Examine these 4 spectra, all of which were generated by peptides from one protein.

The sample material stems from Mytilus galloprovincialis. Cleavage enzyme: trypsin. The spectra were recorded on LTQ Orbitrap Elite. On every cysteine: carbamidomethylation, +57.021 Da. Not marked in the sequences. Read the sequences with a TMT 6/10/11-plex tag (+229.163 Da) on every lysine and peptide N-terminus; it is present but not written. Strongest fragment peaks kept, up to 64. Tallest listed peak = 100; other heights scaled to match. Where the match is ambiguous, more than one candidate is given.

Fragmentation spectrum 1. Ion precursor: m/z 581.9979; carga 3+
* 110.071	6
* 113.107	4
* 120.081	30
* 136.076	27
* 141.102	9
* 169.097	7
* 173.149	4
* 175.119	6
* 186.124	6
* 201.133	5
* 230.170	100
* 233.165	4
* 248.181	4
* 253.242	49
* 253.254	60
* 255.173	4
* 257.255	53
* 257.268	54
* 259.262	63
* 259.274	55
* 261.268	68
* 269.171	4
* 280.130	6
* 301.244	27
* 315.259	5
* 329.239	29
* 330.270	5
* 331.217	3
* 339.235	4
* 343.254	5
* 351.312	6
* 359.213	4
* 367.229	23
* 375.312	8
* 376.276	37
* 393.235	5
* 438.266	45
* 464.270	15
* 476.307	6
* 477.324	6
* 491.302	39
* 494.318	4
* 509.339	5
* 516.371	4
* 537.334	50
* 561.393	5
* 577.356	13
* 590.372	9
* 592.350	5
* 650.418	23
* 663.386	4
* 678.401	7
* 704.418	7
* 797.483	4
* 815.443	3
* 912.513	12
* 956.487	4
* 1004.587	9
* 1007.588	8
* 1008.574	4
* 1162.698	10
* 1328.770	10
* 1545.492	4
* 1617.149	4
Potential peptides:
1. HAVLFDQNVDK, probability 99%
Matched peaks: {"imm H": 110.071, "imm F": 120.081, "cleaved tag": 230.170, "b3^2+": 269.171, "a1": 339.235, "b1": 367.229, "y1": 376.276, "b2": 438.266, "y2": 491.302, "a3": 509.339, "b3": 537.334, "y3": 590.372, "b4": 650.418, "y4": 704.418, "b5": 797.483, "y5-NH3": 815.443, "b6": 912.513}

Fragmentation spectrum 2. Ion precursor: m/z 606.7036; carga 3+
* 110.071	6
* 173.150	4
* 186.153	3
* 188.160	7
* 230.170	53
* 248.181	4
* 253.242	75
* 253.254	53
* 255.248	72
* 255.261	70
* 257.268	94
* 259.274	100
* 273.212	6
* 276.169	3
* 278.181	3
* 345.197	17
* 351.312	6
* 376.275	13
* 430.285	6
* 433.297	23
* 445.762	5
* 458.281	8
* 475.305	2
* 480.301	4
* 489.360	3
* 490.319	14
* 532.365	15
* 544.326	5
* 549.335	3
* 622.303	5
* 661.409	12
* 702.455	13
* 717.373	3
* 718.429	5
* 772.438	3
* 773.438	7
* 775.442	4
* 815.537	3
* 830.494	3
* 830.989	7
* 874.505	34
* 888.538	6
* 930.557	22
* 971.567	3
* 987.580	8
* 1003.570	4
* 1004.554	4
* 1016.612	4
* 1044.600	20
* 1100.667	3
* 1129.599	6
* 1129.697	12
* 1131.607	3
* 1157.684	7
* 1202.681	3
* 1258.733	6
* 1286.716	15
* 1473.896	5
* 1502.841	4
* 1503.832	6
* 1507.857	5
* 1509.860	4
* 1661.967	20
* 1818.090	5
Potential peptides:
1. DIKDNLEVGK, probability 99%
Matched peaks: {"cleaved tag": 230.170, "b1": 345.197, "y1": 376.275, "a2": 430.285, "y2": 433.297, "b2": 458.281, "y3": 532.365, "y4": 661.409, "b3": 815.537, "y6": 888.538, "b4": 930.557, "y7": 1003.570, "a5": 1016.612, "b5": 1044.600, "a6": 1129.697, "b6": 1157.684, "a7": 1258.733, "b7": 1286.716, "y9": 1473.896, "p": 1818.090}

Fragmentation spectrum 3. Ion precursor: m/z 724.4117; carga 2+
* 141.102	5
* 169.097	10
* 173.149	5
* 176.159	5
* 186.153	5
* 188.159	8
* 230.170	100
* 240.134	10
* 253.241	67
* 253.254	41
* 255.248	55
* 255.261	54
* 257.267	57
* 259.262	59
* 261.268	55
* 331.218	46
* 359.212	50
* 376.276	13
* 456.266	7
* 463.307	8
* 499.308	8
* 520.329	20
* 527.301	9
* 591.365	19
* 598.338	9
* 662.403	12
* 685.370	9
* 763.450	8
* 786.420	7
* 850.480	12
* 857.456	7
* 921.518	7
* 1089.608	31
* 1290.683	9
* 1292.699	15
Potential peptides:
1. EPAASTAAGSK, probability 99%
Matched peaks: {"cleaved tag": 230.170, "int PAA": 240.134, "a1": 331.218, "b1": 359.212, "y1": 376.276, "b2": 456.266, "y2": 463.307, "a3": 499.308, "y3": 520.329, "b3": 527.301, "y4": 591.365, "b4": 598.338, "y5": 662.403, "b5": 685.370, "y6": 763.450, "b6": 786.420, "y7": 850.480, "b7": 857.456, "y8": 921.518, "y10": 1089.608}

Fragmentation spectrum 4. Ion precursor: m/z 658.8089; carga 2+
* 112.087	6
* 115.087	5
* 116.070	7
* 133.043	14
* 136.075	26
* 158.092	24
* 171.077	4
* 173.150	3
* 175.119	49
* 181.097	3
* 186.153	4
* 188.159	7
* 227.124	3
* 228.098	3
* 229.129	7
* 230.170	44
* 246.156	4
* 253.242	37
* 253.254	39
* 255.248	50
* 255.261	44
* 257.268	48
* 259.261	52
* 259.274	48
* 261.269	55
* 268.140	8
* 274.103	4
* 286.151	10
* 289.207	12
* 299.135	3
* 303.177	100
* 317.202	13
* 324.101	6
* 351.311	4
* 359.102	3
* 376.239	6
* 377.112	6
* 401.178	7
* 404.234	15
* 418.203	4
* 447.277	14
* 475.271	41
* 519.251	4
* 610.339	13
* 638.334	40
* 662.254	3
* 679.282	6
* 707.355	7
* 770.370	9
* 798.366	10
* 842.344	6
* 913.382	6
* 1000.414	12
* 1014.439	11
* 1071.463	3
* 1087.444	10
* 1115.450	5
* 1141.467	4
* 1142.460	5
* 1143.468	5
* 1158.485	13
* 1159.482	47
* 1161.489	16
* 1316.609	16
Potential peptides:
1. SSAYCTDGAR, probability 99%
Matched peaks: {"imm R-NH3": 112.087, "imm C(cam)": 133.043, "imm Y": 136.075, "y1-NH3": 158.092, "y1": 175.119, "y2-NH3": 229.129, "cleaved tag": 230.170, "y2": 246.156, "int TDG": 274.103, "y3-NH3": 286.151, "a1": 289.207, "y3": 303.177, "b1": 317.202, "int CTD-H2O": 359.102, "a2": 376.239, "int CTD": 377.112, "y4-NH3": 401.178, "b2": 404.234, "y4": 418.203, "a3": 447.277, "b3": 475.271, "y5": 519.251, "a4": 610.339, "b4": 638.334, "y6-NH3": 662.254, "y6": 679.282, "a5": 770.370, "b5": 798.366, "y7": 842.344, "y8": 913.382, "y9": 1000.414, "b7": 1014.439, "b8": 1071.463, "p": 1316.609}

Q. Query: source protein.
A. 2-oxoglutarate dehydrogenase, mitochondrial (MGAL_10B090584, A0A8B6D0A9).

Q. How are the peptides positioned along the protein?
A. DIKDNLEVGK (103-112), SSAYCTDGAR (432-441), HAVLFDQNVDK (661-671), EPAASTAAGSK (966-976).

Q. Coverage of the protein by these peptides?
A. A total of 42 of 995 residues (4%).